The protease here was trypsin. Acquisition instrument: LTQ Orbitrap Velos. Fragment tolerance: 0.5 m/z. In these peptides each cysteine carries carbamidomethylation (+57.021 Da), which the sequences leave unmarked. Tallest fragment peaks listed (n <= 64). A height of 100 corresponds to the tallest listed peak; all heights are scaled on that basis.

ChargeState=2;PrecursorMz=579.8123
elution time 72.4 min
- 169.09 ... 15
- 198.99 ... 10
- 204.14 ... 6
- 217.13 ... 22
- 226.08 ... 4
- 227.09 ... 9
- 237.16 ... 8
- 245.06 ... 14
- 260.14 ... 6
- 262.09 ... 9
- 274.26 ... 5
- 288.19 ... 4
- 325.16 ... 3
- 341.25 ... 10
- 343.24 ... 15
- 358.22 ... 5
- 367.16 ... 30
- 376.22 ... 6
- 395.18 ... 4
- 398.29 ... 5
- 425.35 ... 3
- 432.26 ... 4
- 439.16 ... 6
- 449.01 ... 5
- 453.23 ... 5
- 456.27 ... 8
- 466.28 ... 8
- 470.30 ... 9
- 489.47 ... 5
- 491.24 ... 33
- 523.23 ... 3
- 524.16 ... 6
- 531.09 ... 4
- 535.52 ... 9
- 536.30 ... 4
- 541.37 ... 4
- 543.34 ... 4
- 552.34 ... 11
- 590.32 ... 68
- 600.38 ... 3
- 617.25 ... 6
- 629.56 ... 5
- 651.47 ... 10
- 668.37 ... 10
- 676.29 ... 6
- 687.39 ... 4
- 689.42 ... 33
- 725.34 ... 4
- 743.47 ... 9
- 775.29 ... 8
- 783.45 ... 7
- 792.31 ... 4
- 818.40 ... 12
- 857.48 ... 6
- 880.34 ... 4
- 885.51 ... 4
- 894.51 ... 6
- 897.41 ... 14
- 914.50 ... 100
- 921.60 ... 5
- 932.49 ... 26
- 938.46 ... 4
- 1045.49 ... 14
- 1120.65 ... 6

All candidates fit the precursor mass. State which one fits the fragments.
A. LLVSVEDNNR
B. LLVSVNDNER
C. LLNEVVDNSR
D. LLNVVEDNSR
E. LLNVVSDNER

C. Totals of matched b and y ions: 5 for A, 5 for B, 16 for C, 13 for D and 7 for E.

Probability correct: 99%
Fragment assignments: 227.09 is b2, 245.06 is y2-NH3, 262.09 is y2, 341.25 is b3, 358.22 is y3-H2O, 376.22 is y3, 453.23 is b4-NH3, 470.30 is b4, 491.24 is y4, 541.37 is a5, 552.34 is b5-NH3, 590.32 is y5, 651.47 is b6-NH3, 668.37 is b6, 689.42 is y6, 783.45 is b7, 818.40 is y7, 897.41 is b8, 932.49 is y8, 1045.49 is y9